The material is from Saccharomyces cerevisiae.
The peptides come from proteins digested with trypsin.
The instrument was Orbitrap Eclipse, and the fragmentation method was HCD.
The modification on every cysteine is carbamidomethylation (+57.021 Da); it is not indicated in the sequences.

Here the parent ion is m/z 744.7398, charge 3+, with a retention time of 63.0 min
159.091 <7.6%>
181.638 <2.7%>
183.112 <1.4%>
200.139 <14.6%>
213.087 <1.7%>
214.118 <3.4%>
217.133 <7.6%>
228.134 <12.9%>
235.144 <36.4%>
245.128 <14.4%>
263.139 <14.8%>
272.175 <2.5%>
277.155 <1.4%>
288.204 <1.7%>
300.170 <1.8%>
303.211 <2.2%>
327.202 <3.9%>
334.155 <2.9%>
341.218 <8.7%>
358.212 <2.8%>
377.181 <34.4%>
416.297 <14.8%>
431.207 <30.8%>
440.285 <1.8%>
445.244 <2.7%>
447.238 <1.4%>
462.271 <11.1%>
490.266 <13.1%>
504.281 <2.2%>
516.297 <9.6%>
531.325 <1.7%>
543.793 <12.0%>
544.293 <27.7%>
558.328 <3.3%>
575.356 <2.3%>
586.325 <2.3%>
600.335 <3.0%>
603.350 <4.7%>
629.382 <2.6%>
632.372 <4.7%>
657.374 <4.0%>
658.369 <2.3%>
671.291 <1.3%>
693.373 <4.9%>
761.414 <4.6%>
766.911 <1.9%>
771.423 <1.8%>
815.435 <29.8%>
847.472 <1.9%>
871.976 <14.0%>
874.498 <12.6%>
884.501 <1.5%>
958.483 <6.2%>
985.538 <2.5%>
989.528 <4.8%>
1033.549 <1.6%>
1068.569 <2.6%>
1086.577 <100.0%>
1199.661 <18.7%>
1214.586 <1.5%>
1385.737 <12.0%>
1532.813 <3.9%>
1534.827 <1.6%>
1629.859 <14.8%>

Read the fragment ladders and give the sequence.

The uncharged mass of the precursor at m/z 744.7398 (3+) is 2231.198 Da.

y series, read from the C-terminus, beginning at water plus a proton (19.018):
y2 303.211: +284.193 = a gap, perhaps K + R
y3 416.297: +113.086 = L/I
y4 531.325: +115.028 = D
y5 632.372: +101.047 = T
y6 761.414: +129.042 = E
y7 874.498: +113.084 = L/I
y8 989.528: +115.030 = D
y9 1086.577: +97.049 = P
y10 1199.661: +113.084 = L/I
y11 1385.737: +186.076 = W
y12 1532.813: +147.076 = F
y13 1629.859: +97.046 = P
What remains between the final y ion and the whole peptide (MH+)? 602.35 = residues not identified by this step

b ions: N-terminus first, starting mass one proton (1.007):
b2 263.139: +262.132 = a gap, perhaps V + Y
b3 377.181: +114.042 = N
b4 490.266: +113.085 = L/I
b5 603.350: +113.084 = L/I
b7 847.472: +244.122 = a gap, perhaps F + P, or L/I + M
b8 1033.549: +186.077 = W

Result: (262.132 Da)NLLPFWLPDLETDL(284.193 Da), incomplete where a mass is shown. Each L may be isoleucine.

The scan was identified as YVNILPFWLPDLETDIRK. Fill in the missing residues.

- YV: calculated 262.132, observed 262.132
- RK: calculated 284.196, observed 284.193
Whole peptide: calculated 2231.199 Da, measured 2231.198.

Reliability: near certain, 99%
Ion assignments: immonium W at 159.091 | y3-NH3++ at 200.139 | PD internal at 213.087 | VN internal at 214.118 | NI internal at 228.134 | a2 at 235.144 | b2-H2O at 245.128 | b2 at 263.139 | WL-CO internal at 272.175 | WL internal at 300.170 | y2 at 303.211 | VNI internal at 327.202 | FW internal at 334.155 | NIL internal at 341.218 | LPF internal at 358.212 | b3 at 377.181 | y3 at 416.297 | PFW internal at 431.207 | VNIL internal at 440.285 | FWL internal at 447.238 | a4 at 462.271 | b4 at 490.266 | y4 at 531.325 | y9++ at 543.793 | LPFW internal at 544.293 | a5 at 575.356 | b5-NH3 at 586.325 | y10++ at 600.335 | b5 at 603.350 | y5 at 632.372 | PDLETD internal at 671.291 | y11++ at 693.373 | y6 at 761.414 | y12++ at 766.911 | y13++ at 815.435 | b7 at 847.472 | y14++ at 871.976 | y7 at 874.498 | y16++ at 985.538 | y8 at 989.528 | b8 at 1033.549 | y9-H2O at 1068.569 | y9 at 1086.577 | y10 at 1199.661 | y11 at 1385.737 | y12 at 1532.813 | y13 at 1629.859